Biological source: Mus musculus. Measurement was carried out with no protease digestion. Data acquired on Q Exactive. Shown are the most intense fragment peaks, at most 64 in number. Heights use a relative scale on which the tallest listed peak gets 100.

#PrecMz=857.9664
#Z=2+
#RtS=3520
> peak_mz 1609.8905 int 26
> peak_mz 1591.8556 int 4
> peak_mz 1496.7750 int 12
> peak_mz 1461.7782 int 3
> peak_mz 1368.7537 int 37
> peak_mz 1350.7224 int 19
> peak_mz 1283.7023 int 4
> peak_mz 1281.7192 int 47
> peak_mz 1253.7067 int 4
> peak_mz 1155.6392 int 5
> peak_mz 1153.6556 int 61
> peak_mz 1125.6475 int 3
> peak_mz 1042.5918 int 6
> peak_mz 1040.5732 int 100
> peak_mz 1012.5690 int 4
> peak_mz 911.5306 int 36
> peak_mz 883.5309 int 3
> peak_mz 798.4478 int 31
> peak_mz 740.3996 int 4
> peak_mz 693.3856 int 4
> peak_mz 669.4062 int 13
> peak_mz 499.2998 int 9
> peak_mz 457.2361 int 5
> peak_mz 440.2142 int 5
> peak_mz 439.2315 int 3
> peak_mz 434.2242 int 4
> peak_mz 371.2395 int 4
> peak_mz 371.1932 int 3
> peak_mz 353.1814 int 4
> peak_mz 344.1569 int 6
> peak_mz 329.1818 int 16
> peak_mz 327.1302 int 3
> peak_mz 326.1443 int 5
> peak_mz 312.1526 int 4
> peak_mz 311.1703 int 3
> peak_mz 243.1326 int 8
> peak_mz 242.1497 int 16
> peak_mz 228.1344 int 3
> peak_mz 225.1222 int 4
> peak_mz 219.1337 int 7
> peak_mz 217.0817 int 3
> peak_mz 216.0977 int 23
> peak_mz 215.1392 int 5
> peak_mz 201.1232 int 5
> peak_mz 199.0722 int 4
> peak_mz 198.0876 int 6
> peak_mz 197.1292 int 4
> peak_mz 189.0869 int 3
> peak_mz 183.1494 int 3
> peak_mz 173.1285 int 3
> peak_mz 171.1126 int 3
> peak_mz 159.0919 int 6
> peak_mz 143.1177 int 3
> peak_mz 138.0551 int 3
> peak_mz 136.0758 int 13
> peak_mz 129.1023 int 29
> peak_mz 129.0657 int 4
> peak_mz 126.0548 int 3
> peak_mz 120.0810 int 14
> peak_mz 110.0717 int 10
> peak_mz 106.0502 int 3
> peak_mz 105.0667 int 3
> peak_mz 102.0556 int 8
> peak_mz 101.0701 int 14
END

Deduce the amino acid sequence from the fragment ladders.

Given a precursor m/z of 857.9664 and a charge of 2+, the neutral mass equals 1713.918 Da.

The y series goes from the C-terminus, and its starting value is water plus a proton (19.018):
y1 106.0502: +87.0324 = S
y2 219.1337: +113.0835 = L/I
y4 434.2242: +215.0905 = perhaps N + T, or Q + S (order unknown)
Remainder from the last y ion to MH+: 1280.70 = a gap (residues unknown)

Beginning at a proton (1.007), read the b ions from the N-terminus:
b(n) 371.2395: +370.2322 = a gap (residues unknown)
b(n) 499.2998: +128.0603 = Q
b(n) 669.4062: +170.1064 = perhaps A + V, or G + L/I (order unknown)
b(n) 798.4478: +129.0416 = E
b(n) 911.5306: +113.0828 = L/I
b(n) 1040.5732: +129.0426 = E
b(n) 1153.6556: +113.0824 = L/I
b(n) 1281.7192: +128.0636 = Q
b(n) 1368.7537: +87.0345 = S
b(n) 1609.8905: +241.1368 = perhaps L/I + Q (order unknown)
From the last b ion to the whole peptide (MH+, less water): 87.02 = S

The complement of y 219.1337 lies 128.05 from b 1368.7537: Q

Reading, N- to C-terminus: {370.2322}Q{170.1064}ELELQSQLS (unresolved stretches are given as masses). Leu and Ile weigh the same, so both are written L.

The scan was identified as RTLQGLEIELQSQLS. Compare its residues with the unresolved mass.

370.2322 = RTL (calculated 370.233)
170.1064 = GL (calculated 170.106)
Total: 1713.926 Da calculated, 1713.918 Da from the precursor.

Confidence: near certain
Annotation:
imm(Q): 101.0701
imm(E): 102.0556
y1: 106.0502
int GL-CO: 143.1177
int GL: 171.1126
int TL-H2O: 197.1292
int QS-H2O: 198.0876
y2-H2O: 201.1232
int TL: 215.1392
int QS: 216.0977
y2: 219.1337
int LE-H2O: 225.1222
int LQ: 242.1497
int LE: 243.1326
int QSQ-H2O: 326.1443
y3-H2O: 329.1818
int QSQ: 344.1569
int ELQ-H2O: 353.1814
int ELQ: 371.1932
b3: 371.2395
y4: 434.2242
b4: 499.2998
b6: 669.4062
b13-NH3 2+: 740.3996
b7: 798.4478
a8: 883.5309
b8: 911.5306
b9: 1040.5732
b10: 1153.6556
b11: 1281.7192
b12: 1368.7537
b14: 1609.8905